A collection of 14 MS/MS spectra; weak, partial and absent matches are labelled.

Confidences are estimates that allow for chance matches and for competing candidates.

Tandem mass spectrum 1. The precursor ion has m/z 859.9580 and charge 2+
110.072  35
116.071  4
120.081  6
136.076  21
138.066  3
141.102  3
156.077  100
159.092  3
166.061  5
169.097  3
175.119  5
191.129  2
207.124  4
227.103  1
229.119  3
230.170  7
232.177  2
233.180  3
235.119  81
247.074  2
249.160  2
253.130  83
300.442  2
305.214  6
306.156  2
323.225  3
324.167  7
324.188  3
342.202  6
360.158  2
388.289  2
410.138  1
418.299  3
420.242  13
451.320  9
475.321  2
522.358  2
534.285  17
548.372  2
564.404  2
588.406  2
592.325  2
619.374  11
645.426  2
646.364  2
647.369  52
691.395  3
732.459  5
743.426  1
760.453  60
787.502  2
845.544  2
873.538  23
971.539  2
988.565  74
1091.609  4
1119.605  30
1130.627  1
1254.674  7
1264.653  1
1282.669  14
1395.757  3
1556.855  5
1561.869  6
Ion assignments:
- 110.07: imm H
- 136.08: imm Y
- 138.07: y1-H2O
- 141.10: internal-AP-CO
- 156.08: y1
- 169.10: internal-AP
- 229.12: internal-LD
- 235.12: y2-H2O
- 247.07: internal-DM
- 253.13: y2
- 305.21: tag ion
- 306.16: y3-H2O
- 324.17: y3
- 342.20: internal-LLD
- 360.16: internal-LDM
- 410.14: internal-DMY
- 420.24: b1
- 534.29: b2
- 619.37: a3
- 647.37: b3
- 732.46: a4
- 743.43: b4-NH3
- 760.45: b4
- 845.54: a5
- 873.54: b5
- 971.54: b6-NH3
- 988.57: b6
- 1091.61: a7
- 1119.61: b7
- 1254.67: a8
- 1264.65: b8-H2O
- 1282.67: b8
- 1395.76: b9
Proposed sequence: [TMTpro]-DNLLLDMYLAPH
Assignment confidence: 99%
Modified residues: a TMTpro tag on the N-terminus; Explained intensity: 87%; Residues the ladder does not order: none

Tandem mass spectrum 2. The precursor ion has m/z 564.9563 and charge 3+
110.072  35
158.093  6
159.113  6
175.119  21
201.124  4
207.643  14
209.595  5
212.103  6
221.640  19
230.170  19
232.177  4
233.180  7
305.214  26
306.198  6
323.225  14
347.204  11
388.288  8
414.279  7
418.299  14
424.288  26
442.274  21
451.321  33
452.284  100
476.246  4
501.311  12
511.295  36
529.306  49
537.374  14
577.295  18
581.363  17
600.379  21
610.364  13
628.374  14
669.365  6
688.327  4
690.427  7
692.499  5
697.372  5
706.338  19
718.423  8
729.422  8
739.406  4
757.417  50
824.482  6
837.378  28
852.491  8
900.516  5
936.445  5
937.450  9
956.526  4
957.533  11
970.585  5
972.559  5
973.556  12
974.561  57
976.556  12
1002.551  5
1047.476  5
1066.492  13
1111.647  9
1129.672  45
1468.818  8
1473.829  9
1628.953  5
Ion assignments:
- 110.07: imm H
- 158.09: y1-NH3
- 175.12: y1
- 221.64: b1^2
- 305.21: tag ion
- 347.20: y3
- 414.28: a1
- 442.27: b1
- 476.25: y4
- 501.31: a2
- 511.30: b2-H2O
- 529.31: b2
- 577.30: y5
- 600.38: a3
- 610.36: b3-H2O
- 628.37: b3
- 688.33: y6-H2O
- 706.34: y6
- 729.42: a4
- 739.41: b4-H2O
- 757.42: b4
- 837.38: y7
- 936.45: y8
- 1047.48: y9-H2O
Proposed sequence: [TMTpro]-HSVEVMETETAR
Assignment confidence: 99%
Modified residues: a TMTpro tag on the N-terminus; Explained intensity: 44%; Residues the ladder does not order: T10-A11

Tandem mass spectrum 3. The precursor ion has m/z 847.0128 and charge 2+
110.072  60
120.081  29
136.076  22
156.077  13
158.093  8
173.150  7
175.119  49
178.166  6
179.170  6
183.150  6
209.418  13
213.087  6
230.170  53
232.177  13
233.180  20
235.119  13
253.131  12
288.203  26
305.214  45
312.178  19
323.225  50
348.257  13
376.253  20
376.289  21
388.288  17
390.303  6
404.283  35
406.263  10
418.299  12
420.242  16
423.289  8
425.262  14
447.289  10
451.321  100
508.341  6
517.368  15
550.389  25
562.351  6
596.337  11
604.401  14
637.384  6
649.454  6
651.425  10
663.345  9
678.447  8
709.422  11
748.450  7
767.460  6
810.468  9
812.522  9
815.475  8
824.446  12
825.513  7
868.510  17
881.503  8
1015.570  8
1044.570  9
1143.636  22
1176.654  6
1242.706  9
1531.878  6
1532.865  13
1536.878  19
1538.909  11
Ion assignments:
- 120.08: imm F
- 136.08: imm Y
- 305.21: tag ion
- 376.29: a1
- 404.28: b1
- 451.32: y1
- 517.37: b2
- 550.39: y2
- 604.40: b3
- 678.45: y3
- 767.46: b4
- 825.51: y4
- 868.51: b5
- 1015.57: b6
- 1143.64: b7
- 1176.65: y7
- 1242.71: b8
Proposed sequence: [TMTpro]-VLSYTFQVK[TMTpro]
Assignment confidence: 99%
Modified residues: a TMTpro tag on the N-terminus and a TMTpro tag on K9; Explained intensity: 36%; Residues the ladder does not order: none

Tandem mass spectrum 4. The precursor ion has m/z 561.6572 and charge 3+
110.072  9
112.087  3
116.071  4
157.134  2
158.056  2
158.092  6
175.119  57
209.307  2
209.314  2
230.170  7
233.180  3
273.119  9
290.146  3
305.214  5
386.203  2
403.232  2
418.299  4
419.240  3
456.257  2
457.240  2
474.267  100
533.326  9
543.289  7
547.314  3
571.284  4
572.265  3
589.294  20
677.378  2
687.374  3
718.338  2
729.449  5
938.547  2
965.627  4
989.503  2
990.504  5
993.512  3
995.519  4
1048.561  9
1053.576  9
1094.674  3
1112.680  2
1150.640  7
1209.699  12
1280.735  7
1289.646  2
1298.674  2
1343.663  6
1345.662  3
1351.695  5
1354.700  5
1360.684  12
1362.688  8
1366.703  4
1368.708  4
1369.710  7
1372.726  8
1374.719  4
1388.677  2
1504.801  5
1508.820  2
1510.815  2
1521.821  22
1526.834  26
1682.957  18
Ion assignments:
- 112.09: imm R-NH3
- 158.09: y1-NH3
- 175.12: y1
- 273.12: y2-NH3
- 290.15: y2
- 305.21: tag ion
- 386.20: y3-NH3
- 403.23: y3
- 418.30: b1
- 456.26: y4-H2O
- 457.24: y4-NH3
- 474.27: y4
- 533.33: b2
- 571.28: y5-H2O
- 572.27: y5-NH3
- 589.29: y5
- 677.38: internal-DK[TMTpro]E
- 718.34: y6
- 965.63: b3
- 1094.67: b4
- 1150.64: y7
- 1209.70: b5
- 1280.74: b6
- 1682.96: p
Proposed sequence: [TMTpro]-LDK[TMTpro]EN[Deamidated]ALDR
Assignment confidence: 50%
Lower-ranked matches: [TMTpro]-LDK[TMTpro]EN[Deamidated]AIDR (50%)
I/L variants: identical fragment masses.

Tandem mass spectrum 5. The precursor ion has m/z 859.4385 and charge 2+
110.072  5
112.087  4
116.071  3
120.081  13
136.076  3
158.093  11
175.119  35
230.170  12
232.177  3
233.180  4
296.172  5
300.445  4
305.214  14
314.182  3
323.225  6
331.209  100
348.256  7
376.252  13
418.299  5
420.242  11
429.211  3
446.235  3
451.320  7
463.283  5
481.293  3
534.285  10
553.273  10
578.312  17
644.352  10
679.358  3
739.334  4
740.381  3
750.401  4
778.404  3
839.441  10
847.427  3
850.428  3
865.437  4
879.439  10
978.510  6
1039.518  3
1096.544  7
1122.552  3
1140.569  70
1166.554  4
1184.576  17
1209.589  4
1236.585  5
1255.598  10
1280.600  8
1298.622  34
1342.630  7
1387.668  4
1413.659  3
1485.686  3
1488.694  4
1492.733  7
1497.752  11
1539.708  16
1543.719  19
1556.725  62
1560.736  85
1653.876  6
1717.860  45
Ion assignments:
- 112.09: imm R-NH3
- 120.08: imm F
- 158.09: y1-NH3
- 175.12: y1
- 305.21: tag ion
- 314.18: y3-NH3
- 331.21: y3
- 348.26: a1
- 376.25: b1
- 429.21: y4-NH3
- 446.24: y4
- 463.28: b2
- 578.31: b3
- 679.36: b4
- 750.40: b5
- 839.44: y7
- 850.43: p-H2O^2
- 879.44: b6
- 978.51: b7
- 1039.52: y9
- 1122.55: y10-H2O
- 1140.57: y10
- 1255.60: y11
- 1342.63: y12
- 1387.67: b10
Proposed sequence: [TMTpro]-ASN[Deamidated]TAEVFFDGVR
Assignment confidence: 99%
Modified residues: a TMTpro tag on the N-terminus and deamidation on N3; Explained intensity: 44%; Residues the ladder does not order: G11-V12

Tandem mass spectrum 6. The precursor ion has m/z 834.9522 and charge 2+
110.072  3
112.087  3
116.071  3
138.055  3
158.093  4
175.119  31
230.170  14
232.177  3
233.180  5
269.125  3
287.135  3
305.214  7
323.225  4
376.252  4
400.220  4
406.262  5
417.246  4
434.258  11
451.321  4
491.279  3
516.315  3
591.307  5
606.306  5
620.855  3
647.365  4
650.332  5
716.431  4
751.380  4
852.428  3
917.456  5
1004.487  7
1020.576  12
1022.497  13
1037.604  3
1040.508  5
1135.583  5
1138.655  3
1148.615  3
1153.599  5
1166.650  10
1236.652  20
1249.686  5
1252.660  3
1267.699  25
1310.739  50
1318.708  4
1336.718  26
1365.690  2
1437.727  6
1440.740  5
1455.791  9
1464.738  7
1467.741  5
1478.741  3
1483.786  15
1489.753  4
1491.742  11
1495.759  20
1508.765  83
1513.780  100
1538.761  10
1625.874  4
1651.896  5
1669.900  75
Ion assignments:
- 112.09: imm R-NH3
- 158.09: y1-NH3
- 175.12: y1
- 287.14: y2-NH3
- 305.21: tag ion
- 400.22: y3-NH3
- 406.26: a1
- 417.25: y3
- 434.26: b1
- 516.32: y4
- 650.33: b3
- 716.43: y6
- 751.38: b4
- 852.43: b5
- 1022.50: b7-H2O
- 1040.51: b7
- 1135.58: b8-H2O
- 1148.62: y10
- 1153.60: b8
- 1252.66: b9
Proposed sequence: [TMTpro]-ESETTTSLVLER
Assignment confidence: 99%
Modified residues: a TMTpro tag on the N-terminus; Explained intensity: 17%; Residues the ladder does not order: L10-E11

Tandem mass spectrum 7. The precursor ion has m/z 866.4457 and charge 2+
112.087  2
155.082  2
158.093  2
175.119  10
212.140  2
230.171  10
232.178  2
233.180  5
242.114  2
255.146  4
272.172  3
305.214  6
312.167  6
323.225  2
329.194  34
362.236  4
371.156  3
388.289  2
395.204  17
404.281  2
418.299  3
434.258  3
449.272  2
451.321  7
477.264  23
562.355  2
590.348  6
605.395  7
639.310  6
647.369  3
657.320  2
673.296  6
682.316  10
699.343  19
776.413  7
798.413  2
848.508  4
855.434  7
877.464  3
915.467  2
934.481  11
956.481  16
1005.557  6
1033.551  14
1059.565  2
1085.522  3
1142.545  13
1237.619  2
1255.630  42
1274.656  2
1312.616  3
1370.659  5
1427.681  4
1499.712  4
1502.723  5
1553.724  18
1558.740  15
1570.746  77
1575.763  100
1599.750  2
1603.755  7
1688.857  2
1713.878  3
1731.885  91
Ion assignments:
- 112.09: imm R-NH3
- 158.09: y1-NH3
- 175.12: y1
- 242.11: internal-P[Oxidation]GA
- 255.15: y2-NH3
- 272.17: y2
- 305.21: tag ion
- 312.17: y3-NH3
- 329.19: y3
- 362.24: b1
- 371.16: internal-P[Oxidation]GAE
- 449.27: a2
- 477.26: b2
- 562.36: a3
- 590.35: b3
- 647.37: b4
- 682.32: y7-NH3
- 699.34: y7
- 776.41: b5
- 798.41: y8
- 855.43: y9
- 877.46: b6
- 934.48: b7
- 956.48: y10
- 1005.56: a8
- 1033.55: b8
- 1085.52: y11
- 1142.55: y12
- 1237.62: y13-H2O
- 1255.63: y13
- 1274.66: b11
- 1370.66: y14
- 1731.89: p
Proposed sequence: [TMTpro]-GDIGETGVP[Oxidation]GAEGPR
Assignment confidence: 70%

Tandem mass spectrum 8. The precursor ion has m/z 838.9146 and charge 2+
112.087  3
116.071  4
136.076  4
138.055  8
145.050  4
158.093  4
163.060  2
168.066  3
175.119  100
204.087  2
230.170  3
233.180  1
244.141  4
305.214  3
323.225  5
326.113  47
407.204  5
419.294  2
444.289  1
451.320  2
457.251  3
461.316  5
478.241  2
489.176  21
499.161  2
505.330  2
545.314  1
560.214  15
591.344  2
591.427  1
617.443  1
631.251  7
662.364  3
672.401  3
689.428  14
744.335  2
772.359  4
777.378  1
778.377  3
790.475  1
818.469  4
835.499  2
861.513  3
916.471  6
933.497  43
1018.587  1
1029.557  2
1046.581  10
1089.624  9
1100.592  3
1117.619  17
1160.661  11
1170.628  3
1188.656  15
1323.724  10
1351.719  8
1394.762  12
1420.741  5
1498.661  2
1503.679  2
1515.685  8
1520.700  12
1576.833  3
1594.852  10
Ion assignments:
- 112.09: imm R-NH3
- 136.08: imm Y
- 158.09: y1-NH3
- 175.12: y1
- 305.21: tag ion
- 326.11: y2
- 461.32: b1
- 489.18: y3
- 560.21: y4
- 631.25: y5
- 672.40: b3-NH3
- 689.43: b3
- 744.34: y6
- 790.48: a4
- 818.47: b4
- 916.47: b5-NH3
- 933.50: b5
- 1018.59: a6
- 1029.56: b6-NH3
- 1046.58: b6
- 1089.62: a7
- 1100.59: b7-NH3
- 1117.62: b7
- 1160.66: a8
- 1188.66: b8
- 1323.72: a9
- 1351.72: b9
Proposed sequence: [TMTpro]-RLDEDLAAYC[Trioxidation]R
Assignment confidence: 90%
Modified residues: a TMTpro tag on the N-terminus and trioxidation on C10; Explained intensity: 73%; Residues the ladder does not order: L2-D3

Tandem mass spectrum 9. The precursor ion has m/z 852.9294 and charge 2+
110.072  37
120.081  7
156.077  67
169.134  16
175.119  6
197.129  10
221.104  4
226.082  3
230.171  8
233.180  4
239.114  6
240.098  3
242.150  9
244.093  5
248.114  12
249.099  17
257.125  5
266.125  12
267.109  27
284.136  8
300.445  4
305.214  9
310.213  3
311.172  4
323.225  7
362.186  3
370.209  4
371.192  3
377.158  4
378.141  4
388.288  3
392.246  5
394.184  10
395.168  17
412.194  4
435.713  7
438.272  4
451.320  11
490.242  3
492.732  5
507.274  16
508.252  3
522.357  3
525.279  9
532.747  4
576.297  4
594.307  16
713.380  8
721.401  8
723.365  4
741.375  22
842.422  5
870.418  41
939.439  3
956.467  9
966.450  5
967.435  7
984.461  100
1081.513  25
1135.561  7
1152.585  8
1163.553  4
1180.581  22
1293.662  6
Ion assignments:
- 110.07: imm H
- 120.08: imm F
- 156.08: y1
- 169.13: internal-PV-CO
- 197.13: internal-PV
- 226.08: internal-EN-H2O
- 242.15: internal-LQ
- 244.09: internal-EN
- 257.13: internal-QQ
- 266.13: y2-H2O
- 267.11: y2-NH3
- 284.14: y2
- 305.21: tag ion
- 310.21: internal-PVL
- 311.17: internal-NPV
- 370.21: internal-LQQ
- 392.25: b1
- 394.18: y3-H2O
- 395.17: y3-NH3
- 412.19: y3
- 438.27: internal-PVLQ
- 507.27: b2
- 508.25: y4-NH3
- 525.28: y4
- 576.30: b3-H2O
- 594.31: b3
- 713.38: a4
- 721.40: y6
- 723.37: b4-H2O
- 741.38: b4
- 842.42: a5
- 870.42: b5
- 956.47: a6
- 966.45: b6-H2O
- 967.44: b6-NH3
- 984.46: b6
- 1081.51: b7
- 1152.59: a8
- 1163.55: b8-NH3
- 1180.58: b8
- 1293.66: b9
Proposed sequence: [TMTpro]-SDSFENPVLQQH
Assignment confidence: 99%
Modified residues: a TMTpro tag on the N-terminus; Explained intensity: 82%; Residues the ladder does not order: none

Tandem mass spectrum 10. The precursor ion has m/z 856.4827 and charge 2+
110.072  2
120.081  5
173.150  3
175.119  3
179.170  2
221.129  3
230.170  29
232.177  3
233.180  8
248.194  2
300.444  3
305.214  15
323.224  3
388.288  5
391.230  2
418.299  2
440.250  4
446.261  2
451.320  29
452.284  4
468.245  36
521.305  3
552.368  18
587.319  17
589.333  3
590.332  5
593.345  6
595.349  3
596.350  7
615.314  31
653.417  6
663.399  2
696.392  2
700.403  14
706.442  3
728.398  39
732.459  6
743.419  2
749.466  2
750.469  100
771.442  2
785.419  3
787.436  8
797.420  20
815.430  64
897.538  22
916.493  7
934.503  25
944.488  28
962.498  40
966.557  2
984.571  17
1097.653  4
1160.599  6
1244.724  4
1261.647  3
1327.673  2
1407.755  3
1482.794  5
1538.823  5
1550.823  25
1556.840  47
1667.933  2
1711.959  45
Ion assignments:
- 120.08: imm F
- 305.21: tag ion
- 440.25: a1
- 451.32: y1
- 468.25: b1
- 552.37: y2
- 587.32: a2
- 615.31: b2
- 653.42: y3
- 700.40: a3
- 728.40: b3
- 732.46: y4-H2O
- 750.47: y4
- 787.44: a4
- 797.42: b4-H2O
- 815.43: b4
- 897.54: y5
- 934.50: a5
- 944.49: b5-H2O
- 962.50: b5
- 966.56: y6-H2O
- 984.57: y6
- 1097.65: y7
- 1160.60: b7
- 1244.72: y8
- 1261.65: b8
- 1711.96: p
Proposed sequence: [TMTpro]-M[Dioxidation]FLSFPTTK[TMTpro]
Assignment confidence: 90%
Modified residues: a TMTpro tag on the N-terminus, dioxidation on M1 and a TMTpro tag on K9; Explained intensity: 74%; Residues the ladder does not order: none

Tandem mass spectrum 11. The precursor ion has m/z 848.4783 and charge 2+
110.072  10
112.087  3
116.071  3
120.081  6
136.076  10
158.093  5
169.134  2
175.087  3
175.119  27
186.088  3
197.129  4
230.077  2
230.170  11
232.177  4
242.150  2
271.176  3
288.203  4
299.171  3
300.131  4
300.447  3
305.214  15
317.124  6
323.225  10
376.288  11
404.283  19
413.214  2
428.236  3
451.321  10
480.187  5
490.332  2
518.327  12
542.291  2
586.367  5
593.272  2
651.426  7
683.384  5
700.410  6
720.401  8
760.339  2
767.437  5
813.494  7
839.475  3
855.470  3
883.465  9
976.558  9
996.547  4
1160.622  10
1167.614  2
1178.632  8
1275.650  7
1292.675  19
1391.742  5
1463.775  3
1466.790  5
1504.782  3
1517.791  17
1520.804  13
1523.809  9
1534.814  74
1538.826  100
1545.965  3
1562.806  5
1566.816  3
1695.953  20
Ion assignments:
- 112.09: imm R-NH3
- 136.08: imm Y
- 158.09: y1-NH3
- 175.12: y1
- 271.18: y2-NH3
- 288.20: y2
- 299.17: internal-GQL
- 300.13: internal-NGQ
- 305.21: tag ion
- 376.29: a1
- 404.28: b1
- 413.21: internal-LNGQ
- 480.19: internal-NW[Oxidation]Y
- 490.33: a2
- 518.33: b2
- 586.37: y5
- 593.27: internal-NW[Oxidation]YL
- 683.38: y6-NH3
- 700.41: y6
- 720.40: b3
- 813.49: y7
- 839.48: p-H2O^2
- 855.47: a4
- 883.47: b4
- 976.56: y8
- 996.55: b5
- 1167.61: b7
- 1178.63: y9
- 1275.65: y10-NH3
- 1292.68: y10
- 1695.95: p
Proposed sequence: [TMTpro]-VNW[Oxidation]YLNGQLIR
Assignment confidence: 90%
Modified residues: a TMTpro tag on the N-terminus and oxidation on W3; Explained intensity: 41%; Residues the ladder does not order: Q8-L9

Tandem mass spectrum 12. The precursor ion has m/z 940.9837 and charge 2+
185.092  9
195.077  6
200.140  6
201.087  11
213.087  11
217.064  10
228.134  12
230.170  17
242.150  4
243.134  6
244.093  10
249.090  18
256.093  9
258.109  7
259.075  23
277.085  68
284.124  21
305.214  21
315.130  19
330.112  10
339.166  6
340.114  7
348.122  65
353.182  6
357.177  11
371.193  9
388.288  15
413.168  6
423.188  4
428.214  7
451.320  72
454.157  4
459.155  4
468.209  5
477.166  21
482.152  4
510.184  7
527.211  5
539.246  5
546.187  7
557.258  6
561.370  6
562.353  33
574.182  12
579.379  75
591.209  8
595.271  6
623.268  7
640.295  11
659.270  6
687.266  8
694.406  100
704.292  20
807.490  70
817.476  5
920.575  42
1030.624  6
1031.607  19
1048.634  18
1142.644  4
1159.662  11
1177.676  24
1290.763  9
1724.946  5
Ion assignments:
- 200.14: internal-NL-CO
- 201.09: internal-EA
- 213.09: b2-CH4SO
- 228.13: internal-NL
- 242.15: internal-QL
- 243.13: internal-LE
- 244.09: internal-EN
- 249.09: a2
- 258.11: internal-EQ
- 259.08: b2-H2O
- 277.09: b2
- 284.12: b3-CH4SO
- 305.21: tag ion
- 315.13: internal-AEN
- 330.11: b3-H2O
- 339.17: internal-ENL-H2O
- 348.12: b3
- 353.18: internal-LEQ-H2O
- 357.18: internal-ENL
- 371.19: internal-LEQ
- 413.17: b4-CH4SO
- 428.21: internal-AENL
- 451.32: y1
- 459.16: b4-H2O
- 477.17: b4
- 527.21: b5-CH4SO
- 561.37: y2-H2O
- 562.35: y2-NH3
- 574.18: b5-NH3
- 579.38: y2
- 591.21: b5
- 640.30: b6-CH4SO
- 687.27: b6-NH3
- 694.41: y3
- 704.29: b6
- 807.49: y4
- 920.58: y5
- 1030.62: y6-H2O
- 1031.61: y6-NH3
- 1048.63: y6
- 1159.66: y7-H2O
- 1177.68: y7
- 1290.76: y8
Proposed sequence: M[Oxidation]EAENLEQLIDQK[TMTpro]
Assignment confidence: 99%
Modified residues: oxidation on M1 and a TMTpro tag on K13; Explained intensity: 86%; Residues the ladder does not order: M1-E2

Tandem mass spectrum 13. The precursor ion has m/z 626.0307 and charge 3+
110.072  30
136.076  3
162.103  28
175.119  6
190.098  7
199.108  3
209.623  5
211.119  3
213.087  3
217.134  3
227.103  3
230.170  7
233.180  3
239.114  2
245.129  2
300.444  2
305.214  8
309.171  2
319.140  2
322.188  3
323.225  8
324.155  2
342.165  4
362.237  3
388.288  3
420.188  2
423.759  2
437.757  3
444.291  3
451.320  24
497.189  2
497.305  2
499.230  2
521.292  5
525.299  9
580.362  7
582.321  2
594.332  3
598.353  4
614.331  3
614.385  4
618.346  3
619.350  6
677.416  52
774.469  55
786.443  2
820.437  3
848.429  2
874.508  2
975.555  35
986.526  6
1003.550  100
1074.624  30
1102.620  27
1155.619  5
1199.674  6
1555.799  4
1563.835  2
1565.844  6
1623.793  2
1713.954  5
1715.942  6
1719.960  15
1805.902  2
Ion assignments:
- 199.11: internal-PE-CO
- 227.10: internal-PE
- 305.21: tag ion
- 324.16: internal-PPE
- 437.76: b6^2
- 451.32: y1
- 580.36: y2
- 677.42: y3
- 774.47: y4
- 786.44: b5-NH3
- 874.51: b6
- 975.56: a7
- 986.53: b7-NH3
- 1003.55: b7
- 1074.62: a8
- 1102.62: b8
- 1199.67: b9
Proposed sequence: [TMTpro]-RP[Oxidation]GTAAEVPPEK[TMTpro]
Assignment confidence: 70%

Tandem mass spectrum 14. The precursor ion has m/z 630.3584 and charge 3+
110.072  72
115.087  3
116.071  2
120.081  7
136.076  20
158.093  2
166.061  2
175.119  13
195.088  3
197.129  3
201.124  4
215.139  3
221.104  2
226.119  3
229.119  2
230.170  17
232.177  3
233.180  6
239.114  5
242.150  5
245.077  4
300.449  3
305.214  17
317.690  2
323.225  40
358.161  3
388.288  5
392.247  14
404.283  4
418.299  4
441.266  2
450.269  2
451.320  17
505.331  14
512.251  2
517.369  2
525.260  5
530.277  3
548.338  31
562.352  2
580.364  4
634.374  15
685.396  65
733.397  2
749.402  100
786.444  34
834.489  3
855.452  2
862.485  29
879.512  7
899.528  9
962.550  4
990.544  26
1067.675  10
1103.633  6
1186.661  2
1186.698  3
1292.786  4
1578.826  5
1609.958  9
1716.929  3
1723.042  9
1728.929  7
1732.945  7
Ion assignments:
- 110.07: imm H
- 197.13: internal-LT-H2O
- 201.12: internal-DL-CO
- 215.14: internal-LT
- 221.10: internal-TH-H2O
- 229.12: internal-DL
- 239.11: internal-TH
- 242.15: internal-LQ
- 245.08: internal-ED
- 305.21: tag ion
- 358.16: internal-LED
- 392.25: b1
- 441.27: y5-H2O^2
- 450.27: y5^2
- 451.32: y1
- 505.33: b2
- 548.34: y2
- 634.37: b3
- 685.40: y3
- 749.40: b4
- 786.44: y4
- 834.49: a5
- 862.49: b5
- 899.53: y5
- 962.55: a6
- 990.54: b6
- 1103.63: b7
- 1186.66: b8-H2O
Proposed sequence: [TMTpro]-SLEDLQLTHN[Ammonia-loss]K[TMTpro]
Assignment confidence: 75%

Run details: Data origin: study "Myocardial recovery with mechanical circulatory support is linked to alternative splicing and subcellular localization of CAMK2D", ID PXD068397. Biological source: Homo sapiens. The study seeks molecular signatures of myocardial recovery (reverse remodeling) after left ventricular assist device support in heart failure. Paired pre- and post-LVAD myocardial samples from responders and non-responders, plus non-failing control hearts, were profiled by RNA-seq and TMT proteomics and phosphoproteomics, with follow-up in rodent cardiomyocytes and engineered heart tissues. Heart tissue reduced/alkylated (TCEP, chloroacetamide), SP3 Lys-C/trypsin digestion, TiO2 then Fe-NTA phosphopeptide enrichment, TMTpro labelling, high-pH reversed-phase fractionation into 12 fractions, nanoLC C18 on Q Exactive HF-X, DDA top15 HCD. Peptides were produced with trypsin as the protease. Source instrument: Q Exactive HF-X. Where isotope peaks gave a fragment's charge, it was converted to its singly charged m/z.